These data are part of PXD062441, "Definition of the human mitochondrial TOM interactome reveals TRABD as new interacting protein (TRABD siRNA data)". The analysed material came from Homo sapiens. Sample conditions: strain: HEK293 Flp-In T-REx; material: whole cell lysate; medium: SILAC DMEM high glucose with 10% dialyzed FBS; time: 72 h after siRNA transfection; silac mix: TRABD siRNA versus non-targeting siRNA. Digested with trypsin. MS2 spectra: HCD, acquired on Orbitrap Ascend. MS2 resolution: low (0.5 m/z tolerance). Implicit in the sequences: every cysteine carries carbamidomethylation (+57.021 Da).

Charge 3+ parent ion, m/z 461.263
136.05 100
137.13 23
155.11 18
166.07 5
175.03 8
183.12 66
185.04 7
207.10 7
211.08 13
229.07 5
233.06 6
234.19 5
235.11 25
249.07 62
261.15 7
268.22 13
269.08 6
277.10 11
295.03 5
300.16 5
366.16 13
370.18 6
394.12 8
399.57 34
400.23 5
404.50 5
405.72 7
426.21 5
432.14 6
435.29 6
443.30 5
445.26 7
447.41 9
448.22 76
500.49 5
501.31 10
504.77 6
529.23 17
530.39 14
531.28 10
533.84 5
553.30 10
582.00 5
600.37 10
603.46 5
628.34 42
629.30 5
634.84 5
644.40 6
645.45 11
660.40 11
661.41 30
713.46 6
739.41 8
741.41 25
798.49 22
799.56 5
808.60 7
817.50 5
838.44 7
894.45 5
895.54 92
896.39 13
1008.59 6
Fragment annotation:
y1: 155.11
y2: 268.22
y4: 530.39
y5: 661.41
y6: 798.49
y6 2+: 399.57
y7: 895.54
y7 2+: 448.22
y8: 1008.59
y8 2+: 504.77
y9 2+: 553.30
y10 2+: 634.84
b2: 277.10
y5-NH3: 644.40
a2: 249.07
imm(Y): 136.05
y6 M+1: 799.56
y7 M+1: 896.39
Top candidate: IYPLPHMYVIK[Label:13C(6)15N(2)], probability 99%
Modified residues: a heavy SILAC label on K11
Explained intensity: 53%
Cleavages seen: 9 of 10
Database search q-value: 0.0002
Source protein: Succinate dehydrogenase [ubiquinone] iron-sulfur subunit, mitochondrial (SDHB, P21912)
Residues: 127-137
Organism: Homo sapiens
Stretches of unproven order: Y8-V9